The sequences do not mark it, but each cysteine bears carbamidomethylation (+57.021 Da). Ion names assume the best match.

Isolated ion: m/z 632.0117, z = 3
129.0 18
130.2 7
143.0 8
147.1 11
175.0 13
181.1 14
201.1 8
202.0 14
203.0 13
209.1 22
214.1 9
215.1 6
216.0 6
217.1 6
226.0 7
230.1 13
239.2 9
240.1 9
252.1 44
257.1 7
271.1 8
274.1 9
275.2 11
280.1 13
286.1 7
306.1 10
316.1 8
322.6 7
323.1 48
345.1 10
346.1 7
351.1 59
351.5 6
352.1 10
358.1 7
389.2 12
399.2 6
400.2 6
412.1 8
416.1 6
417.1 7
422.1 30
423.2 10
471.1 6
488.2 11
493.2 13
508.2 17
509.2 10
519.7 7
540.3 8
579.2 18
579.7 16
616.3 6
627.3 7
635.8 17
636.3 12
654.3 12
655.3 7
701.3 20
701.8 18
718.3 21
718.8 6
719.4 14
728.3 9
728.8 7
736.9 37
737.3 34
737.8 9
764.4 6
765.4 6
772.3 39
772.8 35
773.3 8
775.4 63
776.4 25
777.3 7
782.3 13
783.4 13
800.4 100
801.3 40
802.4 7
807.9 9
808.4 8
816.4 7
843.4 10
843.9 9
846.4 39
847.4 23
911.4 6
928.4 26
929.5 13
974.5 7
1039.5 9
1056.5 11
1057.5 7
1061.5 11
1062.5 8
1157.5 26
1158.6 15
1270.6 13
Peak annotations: y(1)-H2O = 129.0, y(1) = 147.1, a(2) = 181.1, b(2) = 209.1, a(3) = 252.1, y(2)-H2O = 257.1, y(2) = 275.2, b(3) = 280.1, a(4) = 323.1, b(4) = 351.1, y(3) = 389.2, b(5) = 422.1, b(5) 13C = 423.2, b(6) = 493.2, y(9)-H2O++ = 519.7, y(10)++ = 579.2, y(5) = 616.3, y(11)++ = 635.8, y(12)++ = 701.3, y(13)++ = 736.9, y(14)++ = 772.3, y(7)-H2O = 782.3, y(7) = 800.4, y(7) 13C = 801.3, y(15)++ = 807.9, y(16)++ = 843.4, y(8)-NH3 = 911.4, y(8) = 928.4, y(8) 13C = 929.5, y(9)-NH3 = 1039.5, y(9) = 1056.5, y(9) 13C = 1057.5, y(10) = 1157.5, y(10) 13C = 1158.6, y(11) = 1270.6
Top hit: (pyro)-QPAAAAMLTQKPSNINKK
Probability correct: 0.99
Molecular formula: C82H140N24O25S
Calculated mass: 1893.0142 Da
Cleavages seen: 14 of 17
Taxon: Trichodesmium erythraeum
Order not shown by the fragments: Q1-P2, P12-S13, N14-I15

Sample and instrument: organism=Trichodesmium erythraeum IMS101. Sample conditions: strain: IMS101. Protease for the digest: trypsin. The data come from Orbitrap Fusion. Fragment masses are of low resolution, good to about 0.5 m/z.